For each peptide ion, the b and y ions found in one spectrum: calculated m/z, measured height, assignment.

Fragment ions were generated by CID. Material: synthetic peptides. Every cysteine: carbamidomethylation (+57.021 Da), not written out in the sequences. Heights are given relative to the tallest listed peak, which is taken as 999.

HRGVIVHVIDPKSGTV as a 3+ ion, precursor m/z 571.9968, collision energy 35
219.1339;5 = y2,246.1448;8 = y5²⁺,276.1554;4 = y3,282.1743;11 = b5²⁺,294.1673;19 = b2,
331.7085;46 = b6²⁺,351.1888;9 = b3,352.1847;5 = y7²⁺,363.1874;9 = y4,400.2379;791 = b7²⁺,
449.7721;999 = b8²⁺,450.2572;999 = b4,458.2609;25 = y9²⁺,491.2824;40 = y5,506.3141;125 = b9²⁺,
526.7904;120 = y10²⁺,563.3412;149 = b5,563.8276;519 = b10²⁺,588.3351;908 = y6,612.3540;17 = b11²⁺,
662.4097;359 = b6,676.4015;53 = b12²⁺,682.4008;13 = y13²⁺,703.3621;127 = y7,710.9116;17 = y14²⁺,
719.9175;11 = b13²⁺,748.4282;31 = b14²⁺,788.9621;5 = y15²⁺,798.9521;67 = b15²⁺,799.4686;154 = b7,
816.4462;355 = y8,898.5370;19 = b8,915.5146;163 = y9,1011.6210;8 = b9,1052.5735;9 = y10,
1126.6479;33 = b10,1151.6418;1 = y11,1223.7008;1 = b11

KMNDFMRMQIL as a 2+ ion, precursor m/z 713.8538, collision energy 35
245.1860;30 = y2,260.1427;63 = b2,373.2445;51 = y3,374.1856;33 = b3,384.1644;4 = b6²⁺,
396.2169;15 = y6²⁺,462.2149;24 = b7²⁺,489.2126;336 = b4,504.2850;29 = y4,527.7352;59 = b8²⁺,
584.2861;91 = y9²⁺,591.7645;701 = b9²⁺,636.2810;90 = b5,648.3065;999 = b10²⁺,649.8063;77 = y10²⁺,
660.3862;158 = y5,767.3215;75 = b6,791.4266;190 = y6,923.4226;156 = b7,938.4951;650 = y7,
1053.5220;167 = y8,1054.4631;197 = b8,1167.5649;429 = y9,1182.5216;103 = b9,1295.6057;15 = b10,
1298.6053;357 = y10

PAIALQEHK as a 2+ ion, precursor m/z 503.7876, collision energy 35
147.1128;86 = y1,169.0972;193 = b2,271.1401;4 = y4²⁺,282.1812;176 = b3,284.1717;67 = y2,
353.2183;146 = b4,363.2007;55 = y6²⁺,413.2143;141 = y3,419.7427;262 = y7²⁺,430.7349;999 = b8²⁺,
455.2613;274 = y8²⁺,466.3024;127 = b5,541.2729;141 = y4,594.3610;30 = b6,654.3569;308 = y5,
723.4036;58 = b7,725.3940;543 = y6,838.4781;414 = y7,860.4625;747 = b8,909.5153;181 = y8

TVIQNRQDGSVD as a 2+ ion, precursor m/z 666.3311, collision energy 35
201.1234;67 = b2,233.1132;119 = y2,314.2074;124 = b3,320.1452;28 = y3,377.1667;66 = y4,
420.7379;16 = b7²⁺,442.2660;46 = b4,445.7018;1 = y8²⁺,478.2514;17 = b8²⁺,492.1936;165 = y5,
506.7621;45 = b9²⁺,509.7310;91 = y9²⁺,550.2782;309 = b10²⁺,556.3090;53 = b5,566.2731;999 = y10²⁺,
599.8124;678 = b11²⁺,615.8073;30 = y11²⁺,620.2522;155 = y6,712.4100;172 = b6,776.3533;109 = y7,
840.4686;301 = b7,890.3962;316 = y8,955.4955;197 = b8,1012.5170;133 = b9,1018.4548;306 = y9,
1099.5491;221 = b10,1131.5389;176 = y10,1198.6174;2 = b11